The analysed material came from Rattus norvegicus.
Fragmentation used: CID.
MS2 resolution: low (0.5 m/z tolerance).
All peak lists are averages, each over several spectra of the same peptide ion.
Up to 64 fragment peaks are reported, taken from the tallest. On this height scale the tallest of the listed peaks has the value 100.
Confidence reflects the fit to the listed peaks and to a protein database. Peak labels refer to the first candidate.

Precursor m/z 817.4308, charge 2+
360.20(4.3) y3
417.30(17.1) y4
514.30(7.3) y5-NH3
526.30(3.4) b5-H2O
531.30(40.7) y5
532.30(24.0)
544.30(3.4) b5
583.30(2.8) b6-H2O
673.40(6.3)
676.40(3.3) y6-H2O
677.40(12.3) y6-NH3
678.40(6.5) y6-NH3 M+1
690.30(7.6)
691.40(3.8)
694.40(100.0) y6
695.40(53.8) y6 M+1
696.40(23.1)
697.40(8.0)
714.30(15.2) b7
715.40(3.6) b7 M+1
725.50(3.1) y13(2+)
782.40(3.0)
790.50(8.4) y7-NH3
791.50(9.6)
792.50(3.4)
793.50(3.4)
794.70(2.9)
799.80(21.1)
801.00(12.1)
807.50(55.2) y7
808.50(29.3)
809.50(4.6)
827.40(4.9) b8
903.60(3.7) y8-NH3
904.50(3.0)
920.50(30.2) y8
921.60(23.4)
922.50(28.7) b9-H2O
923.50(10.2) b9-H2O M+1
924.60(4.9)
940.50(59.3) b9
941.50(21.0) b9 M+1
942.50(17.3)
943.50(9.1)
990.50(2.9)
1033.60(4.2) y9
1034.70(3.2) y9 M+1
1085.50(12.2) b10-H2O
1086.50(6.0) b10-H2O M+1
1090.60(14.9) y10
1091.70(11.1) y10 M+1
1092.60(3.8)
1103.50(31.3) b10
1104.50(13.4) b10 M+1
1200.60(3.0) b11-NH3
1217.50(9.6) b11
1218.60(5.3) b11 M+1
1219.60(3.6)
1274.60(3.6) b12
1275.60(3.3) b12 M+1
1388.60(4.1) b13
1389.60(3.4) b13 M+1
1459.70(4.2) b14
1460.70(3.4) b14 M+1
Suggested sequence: ALETEGLLLYNGNAR, high, 99%
Monoisotopic mass: 1632.8471 Da | Explained intensity: 73% | From protein: Agrin (Agrn, P25304)